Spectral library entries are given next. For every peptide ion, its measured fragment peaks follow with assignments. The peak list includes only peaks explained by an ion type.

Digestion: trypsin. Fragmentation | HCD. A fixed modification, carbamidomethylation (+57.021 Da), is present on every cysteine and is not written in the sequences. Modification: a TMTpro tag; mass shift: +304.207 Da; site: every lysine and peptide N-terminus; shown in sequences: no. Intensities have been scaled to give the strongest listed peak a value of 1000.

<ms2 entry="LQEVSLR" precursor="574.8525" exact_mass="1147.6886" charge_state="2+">
<mz>101.0714 102.0555 112.0873 158.0925 175.1191 271.1766 288.2031 305.2146 357.1769 358.2086 375.2353 390.3038 418.2988 457.2765 474.3039 546.3577 565.8468 603.3468 647.4047 675.4000 714.3795 731.4034 746.4743 774.4684 843.4907 861.5006</mz>
<intensity>45 70 92 199 1000 135 117 188 114 105 104 126 371 48 528 269 62 81 81 602 58 164 51 204 135 214</intensity>
<annotation>"Imm-Q" "Imm-E" "Imm-R-NH3" "y1-NH3" "y1" "y2-NH3" "y2" "tag ion" "internal QEV" "y3-NH3" "y3" "a1" "b1" "y4-NH3" "y4" "b2" "p-H2O++" "y5" "a3" "b3" "y6-NH3" "y6" "a4" "b4" "b5-H2O" "b5"</annotation>
</ms2>
Certainty: 0.99